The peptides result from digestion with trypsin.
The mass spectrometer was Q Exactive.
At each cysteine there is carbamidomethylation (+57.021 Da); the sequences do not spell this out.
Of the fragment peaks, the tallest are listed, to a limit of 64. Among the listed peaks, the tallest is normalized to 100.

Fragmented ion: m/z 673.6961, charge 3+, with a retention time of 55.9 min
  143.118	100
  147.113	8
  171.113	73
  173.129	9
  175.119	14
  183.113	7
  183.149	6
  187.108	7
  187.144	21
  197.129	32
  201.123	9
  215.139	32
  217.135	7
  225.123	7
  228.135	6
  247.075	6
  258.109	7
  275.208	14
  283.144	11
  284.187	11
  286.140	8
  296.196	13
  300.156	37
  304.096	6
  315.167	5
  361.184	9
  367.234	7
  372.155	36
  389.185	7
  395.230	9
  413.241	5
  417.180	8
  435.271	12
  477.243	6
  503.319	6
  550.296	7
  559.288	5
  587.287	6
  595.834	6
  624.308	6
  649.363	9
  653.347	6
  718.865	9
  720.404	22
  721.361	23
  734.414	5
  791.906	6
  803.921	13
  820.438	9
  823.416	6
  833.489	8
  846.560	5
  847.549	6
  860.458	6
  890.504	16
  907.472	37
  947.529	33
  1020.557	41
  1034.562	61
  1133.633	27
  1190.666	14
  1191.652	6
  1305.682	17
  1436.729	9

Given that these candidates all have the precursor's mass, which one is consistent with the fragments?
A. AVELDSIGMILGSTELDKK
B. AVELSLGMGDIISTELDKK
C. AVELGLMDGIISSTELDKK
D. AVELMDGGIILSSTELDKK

Candidate C. Match counts for b and y ions: 9 for A, 9 for B, 18 for C and 12 for D.

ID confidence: 0.99
Interpreted peaks: 143.118 (a2), 147.113 (y1), 171.113 (b2), 173.129 (internal IS-CO), 183.113 (internal IS-H2O), 187.108 (y3-NH3 2+), 201.123 (internal IS), 247.075 (internal MD), 275.208 (y2), 286.140 (internal DGI), 300.156 (b3), 304.096 (internal MDG), 395.230 (b4-H2O), 413.241 (b4), 417.180 (internal GLMD), 503.319 (y4), 595.834 (y11 2+), 653.347 (y12 2+), 718.865 (y13 2+), 803.921 (y15 2+), 820.438 (y7), 860.458 (y16 2+), 907.472 (y8), 1020.557 (y9), 1133.633 (y10), 1190.666 (y11), 1305.682 (y12), 1436.729 (y13)
Apparently also in the isolation window: LTVSGGLAVDFLR, charge 2, m/z 674.39; its peaks: 175.119 (y1), 215.139 (b2), 435.271 (y3), 550.296 (y4), 649.363 (y5), 720.404 (y6), 833.489 (y7), 890.504 (y8), 947.529 (y9), 1034.562 (y10)